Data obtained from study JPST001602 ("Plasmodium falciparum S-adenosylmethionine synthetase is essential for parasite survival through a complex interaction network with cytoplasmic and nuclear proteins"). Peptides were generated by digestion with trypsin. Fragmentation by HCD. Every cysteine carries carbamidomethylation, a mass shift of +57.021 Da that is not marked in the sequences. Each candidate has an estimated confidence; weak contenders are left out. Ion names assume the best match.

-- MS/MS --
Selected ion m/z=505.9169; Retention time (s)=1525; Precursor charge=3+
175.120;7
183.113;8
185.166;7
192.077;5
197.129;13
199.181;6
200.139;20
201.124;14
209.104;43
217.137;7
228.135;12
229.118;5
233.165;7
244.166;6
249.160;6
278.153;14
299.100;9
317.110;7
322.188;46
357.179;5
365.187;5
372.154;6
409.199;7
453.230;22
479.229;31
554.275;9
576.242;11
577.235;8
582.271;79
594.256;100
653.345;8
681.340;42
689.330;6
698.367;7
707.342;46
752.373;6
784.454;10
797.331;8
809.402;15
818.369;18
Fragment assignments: 278.153 is y2 | 365.187 is y3 | 479.229 is y5 | 594.256 is y6 | 707.342 is y7 | 209.104 is b2 | 322.188 is b3 | 453.230 is b4 | 582.271 is b5 | 681.340 is b6 | 809.402 is b7 | 576.242 is y6-18 | 577.235 is y6-17 | 689.330 is y7-18 | 818.369 is y8-17 | 409.199 is y8-18^2 | 554.275 is a5 | 653.345 is a6 | 200.139 is internal-VQ-28 | 201.124 is internal-EV-28 | 228.135 is internal-VQ | 229.118 is internal-EV | 317.110 is internal-N[+0.9840]GGS | 357.179 is internal-EVQ
Plausible peptides:
- AHIMEVQIN[+0.9840]GGSMK, probability 0.99
Monoisotopic mass: 1514.7221 Da
Error: +4.4 ppm
Observed mass: 1514.729 Da
Residues the ladder does not order: A1-H2, M13-K14